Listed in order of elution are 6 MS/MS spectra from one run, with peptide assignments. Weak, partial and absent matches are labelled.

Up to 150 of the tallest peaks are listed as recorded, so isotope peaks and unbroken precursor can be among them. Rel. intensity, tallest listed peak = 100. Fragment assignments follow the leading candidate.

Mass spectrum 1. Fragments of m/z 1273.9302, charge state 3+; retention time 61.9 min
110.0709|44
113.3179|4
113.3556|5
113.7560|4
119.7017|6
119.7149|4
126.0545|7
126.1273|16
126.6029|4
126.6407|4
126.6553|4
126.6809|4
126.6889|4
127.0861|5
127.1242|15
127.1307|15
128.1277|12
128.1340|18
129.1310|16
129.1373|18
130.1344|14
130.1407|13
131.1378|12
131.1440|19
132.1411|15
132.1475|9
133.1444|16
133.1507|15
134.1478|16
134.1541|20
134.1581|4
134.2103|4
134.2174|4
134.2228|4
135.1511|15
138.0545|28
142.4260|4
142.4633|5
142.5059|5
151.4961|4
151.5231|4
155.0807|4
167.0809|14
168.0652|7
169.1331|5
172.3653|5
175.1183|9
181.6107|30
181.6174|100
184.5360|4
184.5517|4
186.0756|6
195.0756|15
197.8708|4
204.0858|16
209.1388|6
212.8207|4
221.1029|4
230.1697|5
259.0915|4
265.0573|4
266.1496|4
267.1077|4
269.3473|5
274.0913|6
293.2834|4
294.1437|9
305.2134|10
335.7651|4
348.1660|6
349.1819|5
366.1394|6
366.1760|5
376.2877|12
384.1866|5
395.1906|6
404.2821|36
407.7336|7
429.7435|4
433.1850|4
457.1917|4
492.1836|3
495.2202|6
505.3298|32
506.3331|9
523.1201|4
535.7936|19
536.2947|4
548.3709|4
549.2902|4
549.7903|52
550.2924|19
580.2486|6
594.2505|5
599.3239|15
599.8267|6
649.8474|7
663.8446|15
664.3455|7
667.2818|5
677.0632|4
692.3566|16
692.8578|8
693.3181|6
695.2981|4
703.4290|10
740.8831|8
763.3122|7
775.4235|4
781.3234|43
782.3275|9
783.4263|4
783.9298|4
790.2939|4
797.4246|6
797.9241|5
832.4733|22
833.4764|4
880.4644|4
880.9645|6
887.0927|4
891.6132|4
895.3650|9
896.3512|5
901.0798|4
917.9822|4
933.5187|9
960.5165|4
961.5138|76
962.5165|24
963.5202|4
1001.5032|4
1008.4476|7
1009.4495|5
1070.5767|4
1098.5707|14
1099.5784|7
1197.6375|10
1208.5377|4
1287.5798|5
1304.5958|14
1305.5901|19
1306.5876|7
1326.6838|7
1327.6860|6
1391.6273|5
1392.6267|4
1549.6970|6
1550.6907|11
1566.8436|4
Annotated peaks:
175.1183,y1+ +R
349.1819,y3+ +SS
580.2486,y5+ +AC[Carbamidomethyl]
667.2818,y6+ +S
781.3234,y8+ +GG
895.3650,y9+ +N
1008.4476,y10+ +L
1304.5958,y13+ +PAQ
1391.6273,y14+ +S
1549.6970,y16+ +GT
404.2821,b1+ +[TMTpro]-V
505.3298,b2+ +T
703.4290,b4+ +PT
832.4733,b5+ +E
961.5138,b6+ +E
1098.5707,b7+ +H
549.7903,b7++
1197.6375,b8+ +V
599.3239,b8++
1326.6838,b9+ +E
663.8446,b9++
692.3566,b10++ +G
740.8831,b11++ +P
797.4246,b12++ +L
492.1836,y4-NH3+
763.3122,y8-H2O+
1287.5798,y13-NH3+
880.4644,b14-H3PO4++
376.2877,a1+
933.5187,a6+
1070.5767,a7+
127.0861,internal-GP-CO
155.0807,internal-GP
259.0915,internal-EE
265.0573,internal-PS[Phospho]
267.1077,internal-EH
348.1660,internal-EHV-H2O
366.1760,internal-EHV
384.1866,internal-SPAQ
457.1917,internal-PTEE
495.2202,internal-EEHV
594.2505,internal-PTEEH
693.3181,internal-PTEEHV
110.0709,imm. H
305.2134,whole tag
126.1273,tag reporter
127.1242,tag reporter
127.1307,tag reporter
128.1277,tag reporter
128.1340,tag reporter
129.1310,tag reporter
129.1373,tag reporter
130.1344,tag reporter
130.1407,tag reporter
131.1378,tag reporter
131.1440,tag reporter
132.1411,tag reporter
132.1475,tag reporter
133.1444,tag reporter
133.1507,tag reporter
134.1478,tag reporter
134.1541,tag reporter
134.1581,tag reporter
135.1511,tag reporter
506.3331,b2+ isotope
550.2924,b7++ isotope
599.8267,b8++ isotope
664.3455,b9++ isotope
692.8578,b10++ isotope
782.3275,y8+ isotope
797.9241,b12++ isotope
833.4764,b5+ isotope
880.9645,b14-H3PO4++ isotope
962.5165,b6+ isotope
963.5202,b6+ 2nd isotope
1009.4495,y10+ isotope
1099.5784,b7+ isotope
1305.5901,y13+ isotope
1306.5876,y13+ 2nd isotope
1327.6860,b9+ isotope
1392.6267,y14+ isotope
1550.6907,y16+ isotope
Likeliest peptide: [TMTpro]-VTPTEEHVEGPLPS[Phospho]PVTN[Deamidated]GTSPAQLNGGSAC[Carbamidomethyl]SSR picked at isotope +1
Confidence in the match: highly likely, 85%
Other candidates: something unlisted, less likely, 15%
Modifications: a TMTpro tag on the N-terminus, phosphorylation on S14, deamidation on N18 and carbamidomethylation on C31 | Elemental formula: C150[13C]7H254N43[15N]2O61PS | Explained intensity: 67% | Organism: Homo sapiens | Neutral mass: 3818.769 Da (M+1 peak)

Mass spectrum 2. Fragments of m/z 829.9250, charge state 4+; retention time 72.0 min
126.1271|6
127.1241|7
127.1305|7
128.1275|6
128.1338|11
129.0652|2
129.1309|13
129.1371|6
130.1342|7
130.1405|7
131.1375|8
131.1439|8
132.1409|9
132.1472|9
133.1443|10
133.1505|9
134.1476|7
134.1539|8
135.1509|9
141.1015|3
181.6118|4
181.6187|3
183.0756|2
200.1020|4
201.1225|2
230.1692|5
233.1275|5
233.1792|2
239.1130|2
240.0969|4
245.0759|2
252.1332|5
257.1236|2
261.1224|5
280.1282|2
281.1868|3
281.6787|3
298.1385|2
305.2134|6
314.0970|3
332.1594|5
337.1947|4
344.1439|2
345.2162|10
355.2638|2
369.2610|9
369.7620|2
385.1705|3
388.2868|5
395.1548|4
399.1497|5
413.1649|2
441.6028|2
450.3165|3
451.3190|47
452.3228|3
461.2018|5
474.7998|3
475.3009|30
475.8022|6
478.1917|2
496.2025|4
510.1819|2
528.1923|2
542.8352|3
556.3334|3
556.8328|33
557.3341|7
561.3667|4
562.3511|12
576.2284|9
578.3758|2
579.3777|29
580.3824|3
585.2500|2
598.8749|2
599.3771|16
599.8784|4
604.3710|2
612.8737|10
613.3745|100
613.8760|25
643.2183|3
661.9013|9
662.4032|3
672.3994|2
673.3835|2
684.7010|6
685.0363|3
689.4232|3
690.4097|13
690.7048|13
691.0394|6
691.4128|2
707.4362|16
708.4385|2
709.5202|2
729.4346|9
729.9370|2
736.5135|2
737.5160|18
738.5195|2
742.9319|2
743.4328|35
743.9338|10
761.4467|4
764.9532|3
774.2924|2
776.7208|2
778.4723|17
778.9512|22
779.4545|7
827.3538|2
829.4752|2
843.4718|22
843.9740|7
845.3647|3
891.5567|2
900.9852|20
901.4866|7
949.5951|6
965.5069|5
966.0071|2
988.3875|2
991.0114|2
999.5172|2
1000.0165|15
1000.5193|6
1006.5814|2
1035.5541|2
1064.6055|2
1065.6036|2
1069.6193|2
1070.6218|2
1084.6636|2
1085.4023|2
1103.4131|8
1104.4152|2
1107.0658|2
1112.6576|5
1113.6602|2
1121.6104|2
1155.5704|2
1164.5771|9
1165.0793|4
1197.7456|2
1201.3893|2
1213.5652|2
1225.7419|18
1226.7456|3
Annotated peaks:
451.3190,y1+ +K[TMTpro]
579.3777,y2+ +Q
707.4362,y3+ +Q
778.4723,y4+ +A
891.5567,y5+ +L
1006.5814,y6+ +D
1121.6104,y7+ +D
737.5160,b1+ +[TMTpro]-K[TMTpro]
369.2610,b1++
949.5951,b3+ +PD
475.3009,b3++
1112.6576,b4+ +Y
556.8328,b4++
1225.7419,b5+ +L
613.3745,b5++
661.9013,b6++ +P
743.4328,b7++ +Y
778.9512,b8++ +A
843.4718,b9++ +E
900.9852,b10++ +D
965.5069,b11++ +E
1213.5652,b15++
561.3667,y2-H2O+
562.3511,y2-NH3+
281.6787,y2-NH3++
689.4232,y3-H2O+
690.4097,y3-NH3+
761.4467,y4-NH3+
604.3710,b5-H2O++
1000.0165,b12-H3PO4++
1107.0658,b14-H3PO4++
1164.5771,b15-H3PO4++
709.5202,a1+
1084.6636,a4+
1197.7456,a5+
200.1020,internal-AQ
233.1275,internal-PY-CO
245.0759,internal-ED
257.1236,internal-QQ
261.1224,internal-PY
332.1594,internal-PYA
344.1439,internal-DDL
461.2018,internal-PYAE
576.2284,internal-PYAED
305.2134,whole tag
126.1271,tag reporter
127.1241,tag reporter
127.1305,tag reporter
128.1275,tag reporter
128.1338,tag reporter
129.1309,tag reporter
129.1371,tag reporter
130.1342,tag reporter
130.1405,tag reporter
131.1375,tag reporter
131.1439,tag reporter
132.1409,tag reporter
132.1472,tag reporter
133.1443,tag reporter
133.1505,tag reporter
134.1476,tag reporter
134.1539,tag reporter
135.1509,tag reporter
369.7620,b1++ isotope
452.3228,y1+ isotope
475.8022,b3++ isotope
557.3341,b4++ isotope
580.3824,y2+ isotope
613.8760,b5++ isotope
662.4032,b6++ isotope
691.4128,y3-NH3+ isotope
708.4385,y3+ isotope
738.5195,b1+ isotope
743.9338,b7++ isotope
779.4545,b8++ isotope
843.9740,b9++ isotope
901.4866,b10++ isotope
966.0071,b11++ isotope
1000.5193,b12-H3PO4++ isotope
1113.6602,b4+ isotope
1165.0793,b15-H3PO4++ isotope
1226.7456,b5+ isotope
Likeliest peptide: [TMTpro]-K[TMTpro]PDYLPYAEDES[Phospho]VDDLAQQK[TMTpro]
Confidence in the match: almost certain, 99%
Modifications: a TMTpro tag on the N-terminus, a TMTpro tag on K1, phosphorylation on S12 and a TMTpro tag on K20 | Elemental formula: C126[13C]21H230N27[15N]6O50P | Explained intensity: 78% | Organism: Homo sapiens | Neutral mass: 3315.671 Da

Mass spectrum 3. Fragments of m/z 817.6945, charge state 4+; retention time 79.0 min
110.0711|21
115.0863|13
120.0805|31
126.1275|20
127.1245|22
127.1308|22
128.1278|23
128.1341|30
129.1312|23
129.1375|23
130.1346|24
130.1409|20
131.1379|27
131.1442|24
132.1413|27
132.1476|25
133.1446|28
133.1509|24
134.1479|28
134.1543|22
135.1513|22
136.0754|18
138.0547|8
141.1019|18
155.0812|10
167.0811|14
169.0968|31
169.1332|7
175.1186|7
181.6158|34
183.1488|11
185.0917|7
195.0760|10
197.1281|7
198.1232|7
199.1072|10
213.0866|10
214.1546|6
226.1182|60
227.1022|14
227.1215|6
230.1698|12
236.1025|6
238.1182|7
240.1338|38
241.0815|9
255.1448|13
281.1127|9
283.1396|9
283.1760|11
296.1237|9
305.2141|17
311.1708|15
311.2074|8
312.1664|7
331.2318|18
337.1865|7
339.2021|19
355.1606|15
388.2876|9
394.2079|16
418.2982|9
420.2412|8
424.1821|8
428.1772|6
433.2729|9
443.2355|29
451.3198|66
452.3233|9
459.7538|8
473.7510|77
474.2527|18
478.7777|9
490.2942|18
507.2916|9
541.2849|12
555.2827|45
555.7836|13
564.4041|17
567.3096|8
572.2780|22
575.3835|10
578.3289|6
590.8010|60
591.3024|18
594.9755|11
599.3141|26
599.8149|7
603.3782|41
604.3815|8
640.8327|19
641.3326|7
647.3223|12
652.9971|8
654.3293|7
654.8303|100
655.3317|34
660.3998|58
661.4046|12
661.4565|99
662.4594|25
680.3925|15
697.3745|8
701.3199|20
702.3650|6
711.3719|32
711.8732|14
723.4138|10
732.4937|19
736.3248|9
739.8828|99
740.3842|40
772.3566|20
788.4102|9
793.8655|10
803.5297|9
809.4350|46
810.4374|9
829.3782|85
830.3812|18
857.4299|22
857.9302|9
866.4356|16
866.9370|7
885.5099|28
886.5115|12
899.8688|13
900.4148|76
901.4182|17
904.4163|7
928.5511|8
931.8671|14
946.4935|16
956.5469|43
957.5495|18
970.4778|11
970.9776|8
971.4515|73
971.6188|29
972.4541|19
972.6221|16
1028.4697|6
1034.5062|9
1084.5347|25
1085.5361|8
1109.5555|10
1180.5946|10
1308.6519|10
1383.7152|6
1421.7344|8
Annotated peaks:
451.3198,y1+ +K[TMTpro]
564.4041,y2+ +L
661.4565,y3+ +P
331.2318,y3++
732.4937,y4+ +A
803.5297,y5+ +A
971.6188,y7+ +PA
433.2729,b2+ +[TMTpro]-GA
490.2942,b3+ +G
603.3782,b4+ +L
660.3998,b5+ +G
885.5099,b7+ +PQ
956.5469,b8+ +A
1383.7152,b12+
575.3835,a4+
928.5511,a8+
240.1338,internal-APA
283.1396,internal-GPQ
311.1708,internal-PAAA
337.1865,internal-PAPA
339.2021,internal-PQI
394.2079,internal-PQAP
428.1772,internal-PDSQ
507.2916,internal-PAPQI
578.3289,internal-PQIPAA
305.2141,whole tag
126.1275,tag reporter
127.1245,tag reporter
127.1308,tag reporter
128.1278,tag reporter
128.1341,tag reporter
129.1312,tag reporter
129.1375,tag reporter
130.1346,tag reporter
130.1409,tag reporter
131.1379,tag reporter
131.1442,tag reporter
132.1413,tag reporter
132.1476,tag reporter
133.1446,tag reporter
133.1509,tag reporter
134.1479,tag reporter
134.1543,tag reporter
135.1513,tag reporter
452.3233,y1+ isotope
604.3815,b4+ isotope
661.4046,b5+ isotope
662.4594,y3+ isotope
886.5115,b7+ isotope
957.5495,b8+ isotope
972.6221,y7+ isotope
Likeliest peptide: [TMTpro]-GAGLGPQAPDSQAS[Phospho]PAPAPQIPAAAPLK[TMTpro] picked at isotope +1
Confidence in the match: about even, 60%
Other candidates: [TMTpro]-GAGLGPQAPDS[Phospho]QASPAPAPQIPAAAPLK[TMTpro] picked at isotope +1, less likely, 30%
Too few site-determining ions to place the modification firmly.
Organism: Homo sapiens | Neutral mass: 3266.749 Da (M+1 peak)

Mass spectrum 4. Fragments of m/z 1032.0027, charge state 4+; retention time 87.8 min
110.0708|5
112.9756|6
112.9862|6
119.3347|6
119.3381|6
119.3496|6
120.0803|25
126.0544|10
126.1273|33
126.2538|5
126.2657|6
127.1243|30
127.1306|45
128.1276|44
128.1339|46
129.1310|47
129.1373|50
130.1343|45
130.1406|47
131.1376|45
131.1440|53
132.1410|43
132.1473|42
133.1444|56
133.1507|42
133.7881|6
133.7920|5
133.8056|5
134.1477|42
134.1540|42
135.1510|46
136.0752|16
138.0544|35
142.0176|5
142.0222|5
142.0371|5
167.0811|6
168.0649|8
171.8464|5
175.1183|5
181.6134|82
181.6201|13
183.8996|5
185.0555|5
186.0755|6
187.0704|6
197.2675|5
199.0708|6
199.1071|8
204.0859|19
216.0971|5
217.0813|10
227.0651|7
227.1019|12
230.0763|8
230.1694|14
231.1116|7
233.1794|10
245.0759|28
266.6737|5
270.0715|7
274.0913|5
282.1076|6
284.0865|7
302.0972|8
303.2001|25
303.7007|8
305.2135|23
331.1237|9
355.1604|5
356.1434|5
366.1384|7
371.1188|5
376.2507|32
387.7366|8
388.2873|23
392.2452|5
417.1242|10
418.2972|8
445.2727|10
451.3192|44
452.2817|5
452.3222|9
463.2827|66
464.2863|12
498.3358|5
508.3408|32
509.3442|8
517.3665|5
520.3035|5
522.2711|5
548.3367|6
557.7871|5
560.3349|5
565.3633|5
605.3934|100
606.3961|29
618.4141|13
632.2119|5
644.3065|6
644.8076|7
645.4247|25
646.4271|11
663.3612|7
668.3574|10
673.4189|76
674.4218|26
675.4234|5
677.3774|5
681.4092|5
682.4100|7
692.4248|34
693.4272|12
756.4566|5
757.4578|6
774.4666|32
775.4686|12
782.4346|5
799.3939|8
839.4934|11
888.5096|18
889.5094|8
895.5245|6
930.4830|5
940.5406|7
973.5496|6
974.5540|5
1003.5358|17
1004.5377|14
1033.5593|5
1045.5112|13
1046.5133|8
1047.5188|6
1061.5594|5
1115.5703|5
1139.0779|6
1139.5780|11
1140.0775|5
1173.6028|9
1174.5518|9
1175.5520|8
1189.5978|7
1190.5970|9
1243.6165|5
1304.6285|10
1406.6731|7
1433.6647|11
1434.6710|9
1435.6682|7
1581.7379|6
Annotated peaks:
451.3192,y1+ +K[TMTpro]
508.3408,y2+ +G
605.3934,y3+ +P
303.2001,y3++
692.4248,y4+ +S
839.4934,y5+ +F
940.5406,y6+ +T
376.2507,b1+ +[TMTpro]-A
463.2827,b2+ +S
560.3349,b3+ +P
673.4189,b4+ +I
774.4666,b5+ +T
888.5096,b6+ +N
1003.5358,b7+ +D
1189.5978,b9+ +GE
1304.6285,b10+ +D
1433.6647,b11+ +E
1173.6028,y16-H3PO4++
445.2727,b2-H2O+
756.4566,b5-H2O+
645.4247,a4+
187.0704,internal-GE
216.0971,internal-TN
217.0813,internal-ED-CO
227.0651,internal-ED-H2O
230.0763,internal-ND
245.0759,internal-ED
284.0865,internal-DGE-H2O
302.0972,internal-DGE
331.1237,internal-TND
417.1242,internal-DGED
548.3367,internal-DK[TMTpro]
663.3612,internal-DK[TMTpro]D
677.3774,internal-K[TMTpro]DE
120.0803,imm. F
136.0752,imm. Y
305.2135,whole tag
126.1273,tag reporter
127.1243,tag reporter
127.1306,tag reporter
128.1276,tag reporter
128.1339,tag reporter
129.1310,tag reporter
129.1373,tag reporter
130.1343,tag reporter
130.1406,tag reporter
131.1376,tag reporter
131.1440,tag reporter
132.1410,tag reporter
132.1473,tag reporter
133.1444,tag reporter
133.1507,tag reporter
134.1477,tag reporter
134.1540,tag reporter
135.1510,tag reporter
303.7007,y3++ isotope
452.3222,y1+ isotope
464.2863,b2+ isotope
509.3442,y2+ isotope
606.3961,y3+ isotope
646.4271,a4+ isotope
674.4218,b4+ isotope
675.4234,b4+ 2nd isotope
693.4272,y4+ isotope
757.4578,b5-H2O+ isotope
775.4686,b5+ isotope
889.5094,b6+ isotope
1004.5377,b7+ isotope
1190.5970,b9+ isotope
1434.6710,b11+ isotope
1435.6682,b11+ 2nd isotope
Likeliest peptide: [TMTpro]-ASPITNDGEDEFVPS[Phospho]DGLDK[TMTpro]DEYTFSPGK[TMTpro] picked at isotope +2
Confidence in the match: more likely than not, 80%
Other candidates: [TMTpro]-ASPITNDGEDEFVPSDGLDK[TMTpro]DEY[Phospho]TFSPGK[TMTpro] picked at isotope +2, less likely, 15%
Too few site-determining ions to place the modification firmly.
Organism: Homo sapiens | Neutral mass: 4123.982 Da (M+2 peak)

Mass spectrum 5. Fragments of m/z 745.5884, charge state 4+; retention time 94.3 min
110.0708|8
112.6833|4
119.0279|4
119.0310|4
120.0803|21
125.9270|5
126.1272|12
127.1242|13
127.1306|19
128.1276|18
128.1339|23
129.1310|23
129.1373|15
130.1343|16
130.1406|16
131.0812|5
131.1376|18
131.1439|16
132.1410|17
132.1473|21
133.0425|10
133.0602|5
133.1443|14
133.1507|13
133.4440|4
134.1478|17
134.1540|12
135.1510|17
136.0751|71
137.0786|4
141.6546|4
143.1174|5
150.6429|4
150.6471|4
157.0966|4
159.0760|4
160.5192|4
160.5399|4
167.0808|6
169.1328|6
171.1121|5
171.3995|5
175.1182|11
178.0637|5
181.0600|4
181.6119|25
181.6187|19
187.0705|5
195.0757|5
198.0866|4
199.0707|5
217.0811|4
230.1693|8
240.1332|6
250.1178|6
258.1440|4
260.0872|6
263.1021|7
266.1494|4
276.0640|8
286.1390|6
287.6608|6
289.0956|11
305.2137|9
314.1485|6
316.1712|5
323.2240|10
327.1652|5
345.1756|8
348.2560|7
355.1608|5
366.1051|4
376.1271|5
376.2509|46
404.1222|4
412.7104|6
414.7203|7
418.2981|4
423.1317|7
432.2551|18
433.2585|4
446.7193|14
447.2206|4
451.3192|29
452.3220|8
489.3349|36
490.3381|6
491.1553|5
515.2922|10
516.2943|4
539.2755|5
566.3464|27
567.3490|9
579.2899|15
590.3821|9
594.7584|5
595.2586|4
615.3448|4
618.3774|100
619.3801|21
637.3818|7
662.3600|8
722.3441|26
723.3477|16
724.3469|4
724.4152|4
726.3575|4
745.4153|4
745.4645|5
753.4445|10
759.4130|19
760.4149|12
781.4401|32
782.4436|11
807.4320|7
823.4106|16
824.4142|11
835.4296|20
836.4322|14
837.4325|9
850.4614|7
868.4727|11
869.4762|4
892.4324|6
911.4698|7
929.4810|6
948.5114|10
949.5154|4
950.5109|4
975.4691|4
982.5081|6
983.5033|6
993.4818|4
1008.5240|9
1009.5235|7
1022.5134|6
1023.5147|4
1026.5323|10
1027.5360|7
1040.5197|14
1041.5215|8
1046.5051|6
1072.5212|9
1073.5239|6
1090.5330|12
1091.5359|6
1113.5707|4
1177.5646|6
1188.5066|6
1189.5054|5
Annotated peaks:
175.1182,y1+ +R
432.2551,y4+ +GSL
579.2899,y5+ +M[Oxidation]
726.3575,y6+ +F
823.4106,y7+ +P
1188.5066,y10+ +PTS[Phospho]
594.7584,y10++
376.2509,b1+ +[TMTpro]-A
489.3349,b2+ +L
618.3774,b3+ +E
781.4401,b4+ +Y
868.4727,b5+ +S
982.5081,b6+ +N
515.2922,y5-CH4SO+
662.3600,y6-CH4SO+
759.4130,y7-CH4SO+
892.4324,y8-H3PO4+
446.7193,y8-H3PO4++
993.4818,y9-H3PO4+
1090.5330,y10-H3PO4+
1177.5646,y11-H3PO4+
850.4614,b5-H2O+
1022.5134,b7-NH3+
348.2560,a1+
590.3821,a3+
753.4445,a4+
143.1174,internal-GI-CO
171.1121,internal-GI
240.1332,internal-GSL-H2O
258.1440,internal-GSL
263.1021,internal-FD
276.0640,internal-DC[Carbamidomethyl]
286.1390,internal-SPT
289.0956,internal-C[Carbamidomethyl]Q
366.1051,internal-PTS[Phospho]
376.1271,internal-C[Carbamidomethyl]QS
404.1222,internal-DC[Carbamidomethyl]Q
423.1317,internal-FDC[Carbamidomethyl]
491.1553,internal-DC[Carbamidomethyl]QS
120.0803,imm. F
133.0425,imm. C(cam)
136.0751,imm. Y
305.2137,whole tag
126.1272,tag reporter
127.1242,tag reporter
127.1306,tag reporter
128.1276,tag reporter
128.1339,tag reporter
129.1310,tag reporter
129.1373,tag reporter
130.1343,tag reporter
130.1406,tag reporter
131.1376,tag reporter
131.1439,tag reporter
132.1410,tag reporter
132.1473,tag reporter
133.1443,tag reporter
133.1507,tag reporter
134.1478,tag reporter
134.1540,tag reporter
135.1510,tag reporter
137.0786,imm. Y isotope
433.2585,y4+ isotope
447.2206,y8-H3PO4++ isotope
490.3381,b2+ isotope
516.2943,y5-CH4SO+ isotope
595.2586,y10++ isotope
619.3801,b3+ isotope
760.4149,y7-CH4SO+ isotope
782.4436,b4+ isotope
824.4142,y7+ isotope
869.4762,b5+ isotope
983.5033,b6+ isotope
1023.5147,b7-NH3+ isotope
1091.5359,y10-H3PO4+ isotope
1189.5054,y10+ isotope
Likeliest peptide: [TMTpro]-ALEYSNGIFDC[Carbamidomethyl]QSPTS[Phospho]PFM[Oxidation]GSLR picked at isotope +2
Confidence in the match: about even, 55%
Other candidates: [TMTpro]-ALEYSN[Deamidated]GIFDC[Carbamidomethyl]QSPT[Phospho]SPFM[Oxidation]GSLR picked at isotope +1, less likely, 35%
Organism: Homo sapiens | Neutral mass: 2978.324 Da (M+2 peak)

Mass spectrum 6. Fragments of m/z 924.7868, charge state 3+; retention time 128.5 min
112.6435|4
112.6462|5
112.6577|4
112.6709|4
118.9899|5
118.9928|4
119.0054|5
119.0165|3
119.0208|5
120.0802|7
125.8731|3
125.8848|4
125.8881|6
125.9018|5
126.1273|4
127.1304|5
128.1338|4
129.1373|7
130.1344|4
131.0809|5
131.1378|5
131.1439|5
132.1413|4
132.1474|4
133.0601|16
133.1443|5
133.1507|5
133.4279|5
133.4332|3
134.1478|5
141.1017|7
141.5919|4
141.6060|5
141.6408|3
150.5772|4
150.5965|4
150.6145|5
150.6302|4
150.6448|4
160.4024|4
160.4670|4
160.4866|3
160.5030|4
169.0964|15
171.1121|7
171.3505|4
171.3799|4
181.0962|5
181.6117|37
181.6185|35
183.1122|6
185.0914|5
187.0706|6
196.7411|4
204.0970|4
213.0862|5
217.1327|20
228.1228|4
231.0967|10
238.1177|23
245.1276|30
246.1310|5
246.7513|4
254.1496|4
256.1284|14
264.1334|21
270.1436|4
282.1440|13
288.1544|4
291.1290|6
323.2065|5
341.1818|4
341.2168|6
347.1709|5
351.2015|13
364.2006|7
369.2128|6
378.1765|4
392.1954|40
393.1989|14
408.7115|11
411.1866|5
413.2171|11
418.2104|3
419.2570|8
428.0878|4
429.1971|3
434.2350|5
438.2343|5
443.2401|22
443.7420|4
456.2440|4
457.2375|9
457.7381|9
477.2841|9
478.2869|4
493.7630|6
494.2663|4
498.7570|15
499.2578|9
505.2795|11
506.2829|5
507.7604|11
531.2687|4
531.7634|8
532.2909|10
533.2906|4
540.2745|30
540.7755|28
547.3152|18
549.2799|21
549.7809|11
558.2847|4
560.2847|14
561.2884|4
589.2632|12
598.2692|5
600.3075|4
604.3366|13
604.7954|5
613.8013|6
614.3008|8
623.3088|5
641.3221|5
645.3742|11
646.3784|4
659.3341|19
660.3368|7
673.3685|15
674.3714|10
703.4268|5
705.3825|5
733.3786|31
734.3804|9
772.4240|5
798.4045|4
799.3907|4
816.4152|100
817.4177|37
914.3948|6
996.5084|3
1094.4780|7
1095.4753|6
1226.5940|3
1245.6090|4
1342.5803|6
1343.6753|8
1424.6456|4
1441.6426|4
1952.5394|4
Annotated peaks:
204.0970,y2+ +AN
291.1290,y3+ +S
659.3341,y7+
772.4240,y8+ +L
419.2570,b1+ +[TMTpro]-N
547.3152,b2+ +Q
604.3366,b3+ +G
733.3786,b4+ +E
914.3948,b5+ +T[Phospho]
1342.5803,b9+
1441.6426,b10+ +V
187.0706,y2-NH3+
641.3221,y7-H2O+
816.4152,b5-H3PO4+
1094.4780,b7-H2O+
1343.6753,b10-H3PO4+
705.3825,a4+
238.1177,internal-PAS-H2O
256.1284,internal-PAS
270.1436,internal-SLS-H2O
288.1544,internal-SLS
369.2128,internal-LPAS
392.1954,internal-PFF
413.2171,internal-PAPF
429.1971,internal-PTTE
456.2440,internal-PASLS
505.2795,internal-PFFL
560.2847,internal-PAPFF
673.3685,internal-PAPFFL
120.0802,imm. F
126.1273,tag reporter
127.1304,tag reporter
128.1338,tag reporter
129.1373,tag reporter
130.1344,tag reporter
131.1378,tag reporter
131.1439,tag reporter
132.1413,tag reporter
132.1474,tag reporter
133.1443,tag reporter
133.1507,tag reporter
134.1478,tag reporter
393.1989,internal-PFF isotope
506.2829,internal-PFFL isotope
561.2884,internal-PAPFF isotope
660.3368,y7+ isotope
674.3714,internal-PAPFFL isotope
734.3804,b4+ isotope
817.4177,b5-H3PO4+ isotope
1095.4753,b7-H2O+ isotope
Likeliest peptide: [TMTpro]-NQGET[Phospho]PTTEVPAPFFLPASLSAN
Confidence in the match: almost certain, 99%
Modifications: a TMTpro tag on the N-terminus and phosphorylation on T5 | Elemental formula: C115[13C]7H188N27[15N]2O42P | Explained intensity: 42% | Organism: Homo sapiens | Neutral mass: 2771.339 Da

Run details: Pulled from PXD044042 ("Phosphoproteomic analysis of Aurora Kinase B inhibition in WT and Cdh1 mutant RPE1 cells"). This sample is of Homo sapiens origin. Experimental condition: strain: RPE1; material: cells; tmt mix: wild type and Cdh1 mutant, barasertib and untreated. Protein digestion was performed with trypsin. Setup: Orbitrap Eclipse, HCD.